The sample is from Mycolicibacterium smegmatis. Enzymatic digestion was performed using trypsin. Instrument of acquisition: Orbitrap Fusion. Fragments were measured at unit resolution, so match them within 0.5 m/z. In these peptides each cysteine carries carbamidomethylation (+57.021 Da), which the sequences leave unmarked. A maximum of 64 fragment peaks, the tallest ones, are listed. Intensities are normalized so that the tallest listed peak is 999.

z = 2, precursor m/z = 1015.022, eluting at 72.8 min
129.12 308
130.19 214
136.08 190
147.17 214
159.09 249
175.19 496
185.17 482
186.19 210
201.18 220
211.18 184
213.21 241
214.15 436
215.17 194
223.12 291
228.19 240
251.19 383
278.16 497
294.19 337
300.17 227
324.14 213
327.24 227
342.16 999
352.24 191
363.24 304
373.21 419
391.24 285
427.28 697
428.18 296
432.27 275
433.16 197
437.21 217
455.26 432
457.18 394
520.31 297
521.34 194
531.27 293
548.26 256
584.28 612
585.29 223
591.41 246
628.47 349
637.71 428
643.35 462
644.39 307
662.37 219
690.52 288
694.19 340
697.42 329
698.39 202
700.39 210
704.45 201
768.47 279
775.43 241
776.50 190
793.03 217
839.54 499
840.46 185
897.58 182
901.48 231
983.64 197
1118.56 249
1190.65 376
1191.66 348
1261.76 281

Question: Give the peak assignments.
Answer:
147.17  y1
294.19  y2
457.18  y3
643.35  y4
1190.65  y9
1261.76  y10
342.16  b3
455.26  b4
584.28  b5
697.42  b6
768.47  b7
839.54  b8
129.12  y1-H2O
324.14  b3-H2O
437.21  b4-H2O
1118.56  b11-H2O
427.28  a4
136.08  immonium Y
159.09  immonium W
585.29  b5 isotope
840.46  b8 isotope
1191.66  y9 isotope

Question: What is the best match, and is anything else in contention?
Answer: {"M(ox)GHIELAAPVTHIWYFK": "secure"}

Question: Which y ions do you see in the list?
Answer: y1, y2, y3, y4, y9 and y10.

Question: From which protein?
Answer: DNA-directed RNA polymerase subunit beta' (rpoC, A0QS66), residues 92 to 108.